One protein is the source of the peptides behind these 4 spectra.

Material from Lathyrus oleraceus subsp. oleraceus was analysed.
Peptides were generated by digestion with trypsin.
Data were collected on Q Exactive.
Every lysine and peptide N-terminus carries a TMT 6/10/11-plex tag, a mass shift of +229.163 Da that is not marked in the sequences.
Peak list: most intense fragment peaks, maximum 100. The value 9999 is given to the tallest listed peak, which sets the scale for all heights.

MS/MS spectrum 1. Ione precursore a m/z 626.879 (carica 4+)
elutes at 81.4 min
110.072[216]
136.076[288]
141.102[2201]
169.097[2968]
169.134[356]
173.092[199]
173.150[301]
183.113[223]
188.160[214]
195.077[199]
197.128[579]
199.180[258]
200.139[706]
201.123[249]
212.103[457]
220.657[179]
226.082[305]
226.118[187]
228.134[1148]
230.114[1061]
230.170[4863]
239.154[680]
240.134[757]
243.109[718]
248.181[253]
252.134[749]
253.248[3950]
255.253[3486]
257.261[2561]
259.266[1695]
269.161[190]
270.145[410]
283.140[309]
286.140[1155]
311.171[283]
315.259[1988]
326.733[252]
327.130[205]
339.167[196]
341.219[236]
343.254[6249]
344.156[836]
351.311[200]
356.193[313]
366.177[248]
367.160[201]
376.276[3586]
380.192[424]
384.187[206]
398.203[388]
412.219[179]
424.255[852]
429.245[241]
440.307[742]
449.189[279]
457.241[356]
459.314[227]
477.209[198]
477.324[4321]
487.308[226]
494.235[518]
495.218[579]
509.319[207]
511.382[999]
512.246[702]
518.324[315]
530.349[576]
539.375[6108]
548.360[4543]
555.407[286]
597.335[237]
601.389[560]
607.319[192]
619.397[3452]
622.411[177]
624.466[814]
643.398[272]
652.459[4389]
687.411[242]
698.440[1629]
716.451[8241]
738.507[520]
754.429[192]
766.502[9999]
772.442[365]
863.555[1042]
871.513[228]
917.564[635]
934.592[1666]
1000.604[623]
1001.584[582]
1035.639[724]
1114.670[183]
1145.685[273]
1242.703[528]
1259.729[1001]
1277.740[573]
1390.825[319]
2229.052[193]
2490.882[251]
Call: IPVINPATQNIIGDIPAATK
Assignment confidence: 0.99
Next best: none
Fragment matches: 141.102 int PA-CO; 169.097 int PA; 169.134 int PV-CO; 173.092 int AT; 197.128 int PV; 200.139 int IN-CO; 212.103 int NP; 228.134 int IN; 230.114 int TQ; 230.170 tag ion; 240.134 int PAA; 243.109 int QN; 252.134 int PAT-H2O; 270.145 int PAT; 283.140 int NPA; 286.140 int IGD; 315.259 a1+; 341.219 int NII; 343.254 b1+; 344.156 int TQN; 356.193 int QNI; 376.276 y1+; 384.187 int NPAT; 398.203 int PATQ; 424.255 int PVIN; 440.307 b2+; 457.241 int TQNI; 459.314 y2-H2O+; 477.324 y2+; 511.382 a3+; 512.246 int PATQN; 530.349 y3-H2O+; 539.375 b3+; 548.360 y3+; 601.389 y4-H2O+; 619.397 y4+; 624.466 a4+; 652.459 b4+; 698.440 y5-H2O+; 716.451 y5+; 738.507 a5+; 766.502 b5+; 863.555 b6+; 917.564 b7-NH3+; 934.592 b7+; 1001.584 y8+; 1035.639 b8+; 1114.670 y9+; 1145.685 b9-H2O+; 1259.729 b10-H2O+; 1277.740 b10+; 1390.825 b11+

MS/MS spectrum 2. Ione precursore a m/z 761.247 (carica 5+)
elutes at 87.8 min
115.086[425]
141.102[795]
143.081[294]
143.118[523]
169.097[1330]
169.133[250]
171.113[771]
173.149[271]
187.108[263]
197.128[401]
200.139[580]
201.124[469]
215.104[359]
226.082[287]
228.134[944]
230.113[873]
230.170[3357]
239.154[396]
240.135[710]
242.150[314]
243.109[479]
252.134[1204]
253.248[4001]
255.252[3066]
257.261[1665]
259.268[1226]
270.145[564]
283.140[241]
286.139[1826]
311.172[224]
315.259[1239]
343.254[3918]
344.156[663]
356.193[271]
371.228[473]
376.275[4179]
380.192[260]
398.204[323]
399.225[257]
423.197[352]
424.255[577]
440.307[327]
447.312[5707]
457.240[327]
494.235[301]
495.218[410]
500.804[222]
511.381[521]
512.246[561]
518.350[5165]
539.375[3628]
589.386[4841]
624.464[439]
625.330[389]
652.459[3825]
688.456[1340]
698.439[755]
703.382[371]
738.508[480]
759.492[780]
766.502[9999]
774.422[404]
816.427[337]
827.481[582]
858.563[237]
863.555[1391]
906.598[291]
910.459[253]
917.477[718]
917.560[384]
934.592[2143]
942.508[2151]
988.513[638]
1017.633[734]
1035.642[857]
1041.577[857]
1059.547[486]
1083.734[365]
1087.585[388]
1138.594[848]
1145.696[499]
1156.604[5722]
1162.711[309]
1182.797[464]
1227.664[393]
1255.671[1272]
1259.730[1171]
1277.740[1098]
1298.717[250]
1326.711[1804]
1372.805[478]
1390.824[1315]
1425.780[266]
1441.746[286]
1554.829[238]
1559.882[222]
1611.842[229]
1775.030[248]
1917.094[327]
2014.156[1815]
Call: IPVINPATQNIIGDIPAATKEDVDVAVAAAK
Assignment confidence: 0.99
Next best: none
Fragment matches: 115.086 int AA-CO; 141.102 int PA-CO; 143.081 int AA; 143.118 int IG-CO; 169.097 int PA; 169.133 int PV-CO; 171.113 int IG; 187.108 int DV-CO; 197.128 int PV; 200.139 int IN-CO; 215.104 int DV; 228.134 int IN; 230.113 int TQ; 230.170 tag ion; 240.135 int PAA; 242.150 int AVA; 243.109 int QN; 252.134 int PAT-H2O; 270.145 int PAT; 283.140 int NPA; 286.139 int IGD; 315.259 a1+; 343.254 b1+; 344.156 int TQN; 356.193 int QNI; 376.275 y1+; 398.204 int PATQ; 399.225 int IIGD; 424.255 int PVIN; 440.307 b2+; 447.312 y2+; 457.240 int TQNI; 511.381 a3+; 512.246 int PATQN; 518.350 y3+; 539.375 b3+; 589.386 y4+; 624.464 a4+; 625.330 int PATQNI; 652.459 b4+; 688.456 y5+; 698.439 int PAATK; 703.382 int TKED; 738.508 a5+; 759.492 y6+; 766.502 b5+; 827.481 int PAATKE; 858.563 y7+; 863.555 b6+; 906.598 a7+; 917.560 b7-NH3+; 934.592 b7+; 1017.633 b8-H2O+; 1035.642 b8+; 1145.696 b9-H2O+; 1259.730 b10-H2O+; 1277.740 b10+; 1298.717 y11-H2O+; 1372.805 b11-H2O+; 1390.824 b11+; 1775.030 y13+; 1917.094 y15+; 2014.156 y16+

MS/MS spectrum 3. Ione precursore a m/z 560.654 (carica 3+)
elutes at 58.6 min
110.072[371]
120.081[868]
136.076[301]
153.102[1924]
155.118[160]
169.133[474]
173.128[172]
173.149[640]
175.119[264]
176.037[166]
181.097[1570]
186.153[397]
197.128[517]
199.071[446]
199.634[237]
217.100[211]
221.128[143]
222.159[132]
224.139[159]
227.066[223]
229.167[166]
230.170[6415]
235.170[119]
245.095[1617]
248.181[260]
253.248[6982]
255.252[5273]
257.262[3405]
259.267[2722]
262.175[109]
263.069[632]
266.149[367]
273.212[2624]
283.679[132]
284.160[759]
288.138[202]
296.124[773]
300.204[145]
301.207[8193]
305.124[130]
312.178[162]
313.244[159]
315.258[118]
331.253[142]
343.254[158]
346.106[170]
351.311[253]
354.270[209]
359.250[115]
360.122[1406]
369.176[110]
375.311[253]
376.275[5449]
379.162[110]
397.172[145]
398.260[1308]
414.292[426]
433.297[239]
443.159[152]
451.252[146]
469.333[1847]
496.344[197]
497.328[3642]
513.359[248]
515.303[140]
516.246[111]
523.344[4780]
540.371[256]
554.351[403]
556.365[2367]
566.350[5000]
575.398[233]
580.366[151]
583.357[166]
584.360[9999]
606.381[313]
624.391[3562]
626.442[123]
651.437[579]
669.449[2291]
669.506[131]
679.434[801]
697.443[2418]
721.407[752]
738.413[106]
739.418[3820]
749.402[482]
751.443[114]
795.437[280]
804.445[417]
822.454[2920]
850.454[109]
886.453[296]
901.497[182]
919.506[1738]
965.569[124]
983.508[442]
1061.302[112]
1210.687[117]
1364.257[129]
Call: APVSLPM(+15.99)DTFK
Assignment confidence: 0.99
Next best: none
Fragment matches: 120.081 imm F; 169.133 int PV-CO; 197.128 int PV; 217.100 int PM(+15.99)-CO; 230.170 tag ion; 245.095 int PM(+15.99); 262.175 y2++; 263.069 int M(+15.99)D; 266.149 int PVS-H2O; 273.212 a1+; 284.160 int PVS; 301.207 b1+; 359.250 y1-NH3+; 360.122 int PM(+15.99)D; 376.275 y1+; 398.260 b2+; 469.333 a3+; 497.328 b3+; 523.344 y2+; 556.365 a4+; 566.350 b4-H2O+; 584.360 b4+; 606.381 y3-H2O+; 624.391 y3+; 669.449 a5+; 679.434 b5-H2O+; 697.443 b5+; 721.407 y4-H2O+; 739.418 y4+; 822.454 y5-CH4SO+; 886.453 y5+; 919.506 y6-CH4SO+; 983.508 y6+

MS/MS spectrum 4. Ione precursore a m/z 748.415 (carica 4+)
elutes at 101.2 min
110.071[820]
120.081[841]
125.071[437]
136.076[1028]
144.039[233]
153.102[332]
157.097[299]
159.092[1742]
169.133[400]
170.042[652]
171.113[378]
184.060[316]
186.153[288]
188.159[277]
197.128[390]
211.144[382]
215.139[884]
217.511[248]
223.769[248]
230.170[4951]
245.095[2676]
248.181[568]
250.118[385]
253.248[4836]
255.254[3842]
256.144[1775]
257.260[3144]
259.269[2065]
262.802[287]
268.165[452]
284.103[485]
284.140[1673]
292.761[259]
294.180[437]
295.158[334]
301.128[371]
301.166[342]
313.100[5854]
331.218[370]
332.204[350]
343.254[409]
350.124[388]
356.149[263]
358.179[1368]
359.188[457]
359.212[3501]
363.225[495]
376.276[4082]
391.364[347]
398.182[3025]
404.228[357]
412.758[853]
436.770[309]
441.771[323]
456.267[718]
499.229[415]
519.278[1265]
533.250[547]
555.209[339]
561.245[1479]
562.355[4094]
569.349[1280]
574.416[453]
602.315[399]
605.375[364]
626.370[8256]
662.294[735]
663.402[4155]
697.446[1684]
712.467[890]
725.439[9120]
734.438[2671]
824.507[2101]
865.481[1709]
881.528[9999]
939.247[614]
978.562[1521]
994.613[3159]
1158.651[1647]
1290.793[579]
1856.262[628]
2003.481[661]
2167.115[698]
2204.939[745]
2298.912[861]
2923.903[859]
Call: EPIGVVGLITPWNYPM(+15.99)LMATWK
Assignment confidence: 0.99
Next best: none
Fragment matches: 136.076 imm Y; 157.097 int GV; 159.092 imm W; 171.113 int IG; 197.128 int IT-H2O; 211.144 int PI; 215.139 int IT; 230.170 tag ion; 245.095 int PM(+15.99); 256.144 int PW-CO; 268.165 int PIG; 284.140 int PW; 301.128 int WN; 331.218 a1+; 332.204 y3++; 358.179 int PM(+15.99)L; 359.212 b1+; 376.276 y1+; 398.182 int PWN; 456.267 b2+; 499.229 int TPWN; 561.245 int PWNY; 562.355 y2+; 569.349 b3+; 626.370 b4+; 663.402 y3+; 697.446 a5+; 725.439 b5+; 734.438 y4+; 824.507 b6+; 865.481 y5+; 881.528 b7+; 978.562 y6+; 994.613 b8+; 1158.651 y8-CH4SO+; 2167.115 y16+

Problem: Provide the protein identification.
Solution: Aminoaldehyde dehydrogenase 2, peroxisomal (AMADH2, Q93YB2, Pisum sativum).

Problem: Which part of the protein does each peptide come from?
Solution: IPVINPATQNIIGDIPAATK (25-44), IPVINPATQNIIGDIPAATKEDVDVAVAAAK (25-55), APVSLPMDTFK (134-144), EPIGVVGLITPWNYPMLMATWK (150-171).

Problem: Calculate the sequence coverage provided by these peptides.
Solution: 64 of 503 residues; coverage 13%.